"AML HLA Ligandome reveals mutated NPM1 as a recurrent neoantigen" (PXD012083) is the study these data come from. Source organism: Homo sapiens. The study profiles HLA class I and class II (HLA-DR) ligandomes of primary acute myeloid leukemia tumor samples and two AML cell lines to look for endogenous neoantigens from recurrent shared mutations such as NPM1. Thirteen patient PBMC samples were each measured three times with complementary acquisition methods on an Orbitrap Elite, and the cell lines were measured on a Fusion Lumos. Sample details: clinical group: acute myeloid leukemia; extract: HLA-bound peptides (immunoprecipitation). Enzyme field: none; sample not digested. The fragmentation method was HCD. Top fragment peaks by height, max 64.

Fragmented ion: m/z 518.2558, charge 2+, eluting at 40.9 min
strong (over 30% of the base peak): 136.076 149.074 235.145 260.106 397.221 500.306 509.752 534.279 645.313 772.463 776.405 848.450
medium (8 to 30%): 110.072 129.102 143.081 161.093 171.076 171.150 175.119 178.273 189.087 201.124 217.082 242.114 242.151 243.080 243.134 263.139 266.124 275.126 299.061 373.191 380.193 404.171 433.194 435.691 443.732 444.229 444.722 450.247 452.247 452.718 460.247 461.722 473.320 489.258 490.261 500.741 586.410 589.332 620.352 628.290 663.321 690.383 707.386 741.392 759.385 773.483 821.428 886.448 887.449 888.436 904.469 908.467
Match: MQLEHHQL (0.99)
PTMs: none; Chemical formula: C44H70N14O13S; Precursor error: +0.3 ppm; Intensity explained: 37%; Bonds covered: 5 of 7; Source protein: Enhancer of filamentation 1 (NEDD9, Q14511); Location: 659-666; Protein's organism: Homo sapiens; Order not shown by the fragments: H6-L8
Annotated peaks:
  110.072 Imm-H
  242.151 y2-H2O
  243.080 b2-NH3
  243.134 y2-NH3
  260.106 b2
  266.124 internal HQ
  275.126 internal HH
  373.191 b3
  380.193 y3-NH3
  397.221 y3
  404.171 internal EHH
  443.732 y7-H2O++
  534.279 y4
  645.313 y5-H2O
  663.321 y5
  759.385 y6-NH3
  776.405 y6
  886.448 y7-H2O
  904.469 y7